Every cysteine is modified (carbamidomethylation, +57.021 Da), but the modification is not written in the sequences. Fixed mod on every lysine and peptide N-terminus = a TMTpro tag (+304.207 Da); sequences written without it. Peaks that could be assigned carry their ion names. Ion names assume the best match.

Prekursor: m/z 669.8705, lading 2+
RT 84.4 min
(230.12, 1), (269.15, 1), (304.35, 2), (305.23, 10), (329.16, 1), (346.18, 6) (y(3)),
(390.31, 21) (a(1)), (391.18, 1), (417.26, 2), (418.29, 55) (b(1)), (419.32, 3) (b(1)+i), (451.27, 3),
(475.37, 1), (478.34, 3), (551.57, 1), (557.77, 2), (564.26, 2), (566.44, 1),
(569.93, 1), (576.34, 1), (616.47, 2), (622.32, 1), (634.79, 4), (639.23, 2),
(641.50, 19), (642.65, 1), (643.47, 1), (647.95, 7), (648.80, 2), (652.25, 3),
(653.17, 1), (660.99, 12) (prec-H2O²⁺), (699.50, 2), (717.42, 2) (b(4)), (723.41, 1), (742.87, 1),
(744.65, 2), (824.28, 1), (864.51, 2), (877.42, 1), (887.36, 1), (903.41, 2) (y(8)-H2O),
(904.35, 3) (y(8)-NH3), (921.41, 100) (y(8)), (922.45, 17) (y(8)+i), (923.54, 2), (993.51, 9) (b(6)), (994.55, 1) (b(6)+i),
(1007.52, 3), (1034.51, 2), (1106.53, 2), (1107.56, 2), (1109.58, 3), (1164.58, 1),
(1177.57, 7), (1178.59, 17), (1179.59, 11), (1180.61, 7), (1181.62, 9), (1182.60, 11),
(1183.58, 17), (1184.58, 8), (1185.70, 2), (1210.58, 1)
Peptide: IPTTFENGR
Est. probability: 0.99
Competing matches: n/a
PTMs: only the fixed ones | Theoretical neutral mass: 1337.7264 Da | Bonds covered: 3 of 8 | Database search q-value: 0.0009 | Protein's organism: Homo sapiens

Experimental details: Derived from Homo sapiens. Biotin-labelled proteins captured on streptavidin magnetic beads, eluted by boiling, digested, TMT labelled, peptides fractionated; LC-MS/MS on Q Exactive Orbitrap. The proteins underwent trypsin digestion. Fragmentation by CID; spectra measured on Q Exactive HF. Fragment m/z values are accurate only to about 0.5.